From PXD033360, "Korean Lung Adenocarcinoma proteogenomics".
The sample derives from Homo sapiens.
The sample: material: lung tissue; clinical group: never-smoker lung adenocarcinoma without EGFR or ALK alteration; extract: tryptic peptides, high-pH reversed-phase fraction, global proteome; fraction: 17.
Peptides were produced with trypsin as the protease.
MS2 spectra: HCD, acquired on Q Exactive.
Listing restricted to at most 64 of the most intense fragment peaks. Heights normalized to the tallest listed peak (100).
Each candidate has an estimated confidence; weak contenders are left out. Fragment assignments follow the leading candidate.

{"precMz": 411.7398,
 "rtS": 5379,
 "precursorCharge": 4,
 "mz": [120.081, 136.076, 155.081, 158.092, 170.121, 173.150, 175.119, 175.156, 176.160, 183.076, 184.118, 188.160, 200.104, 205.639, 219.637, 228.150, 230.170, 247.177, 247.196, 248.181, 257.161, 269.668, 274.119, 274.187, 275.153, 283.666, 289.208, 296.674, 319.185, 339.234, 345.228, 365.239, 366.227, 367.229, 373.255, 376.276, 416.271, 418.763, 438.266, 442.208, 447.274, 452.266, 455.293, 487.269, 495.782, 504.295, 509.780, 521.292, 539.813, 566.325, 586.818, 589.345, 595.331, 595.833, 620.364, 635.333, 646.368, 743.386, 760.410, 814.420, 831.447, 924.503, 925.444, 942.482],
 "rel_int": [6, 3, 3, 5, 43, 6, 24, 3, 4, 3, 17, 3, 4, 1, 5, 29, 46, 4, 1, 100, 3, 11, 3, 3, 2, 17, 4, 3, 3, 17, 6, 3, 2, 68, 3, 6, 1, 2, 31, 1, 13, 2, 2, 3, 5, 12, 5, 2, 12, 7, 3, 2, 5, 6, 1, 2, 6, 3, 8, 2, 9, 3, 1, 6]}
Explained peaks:
ion	m/z
Imm-Y	136.076
b1^2	184.118
b2^2	219.637
cleaved tag	230.170
b3-NH3^2	275.153
b3^2	283.666
b4^2	319.185
a1	339.234
b1	367.229
y1	376.276
b2	438.266
y6-NH3^2	495.782
y6^2	504.295
y7^2	539.813
b3	566.325
y8-NH3^2	595.331
y8-NH3^2 iso1	595.833
Peptide call: (+229.16)-HAQAAYRQP(+15.99)K(+229.16) - low, 40% / none of these - low, 60%